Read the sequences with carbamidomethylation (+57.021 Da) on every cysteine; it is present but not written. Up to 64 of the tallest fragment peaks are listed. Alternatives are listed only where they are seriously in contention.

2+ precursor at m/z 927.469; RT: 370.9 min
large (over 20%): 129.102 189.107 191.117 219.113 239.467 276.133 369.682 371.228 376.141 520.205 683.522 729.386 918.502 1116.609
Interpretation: AFGADEFVVTKDADQLK
Assignment confidence: highly likely, 90%
Runners-up: n/a
Modifications: none | Formula: C83H128N20O28 | Monoisotopic mass: 1852.9207 Da | Share of listed intensity explained: 55% | Stretches of unproven order: A1-F2, A4-F7, T10-K17
Assigned peaks: 129.102 (y1-18) | 191.117 (a2) | 219.113 (b2) | 276.133 (b3) | 371.228 (y3-17) | 918.502 (y8) | 1116.609 (y10)

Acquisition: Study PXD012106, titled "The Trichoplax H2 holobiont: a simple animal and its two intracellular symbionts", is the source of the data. This one is from Trichoplax sp. H2. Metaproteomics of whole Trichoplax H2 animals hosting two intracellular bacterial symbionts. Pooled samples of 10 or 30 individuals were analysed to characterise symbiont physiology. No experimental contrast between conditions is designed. Sample details: material: whole animals. Protease used: trypsin. Mass spectrometer Q Exactive, fragmentation HCD.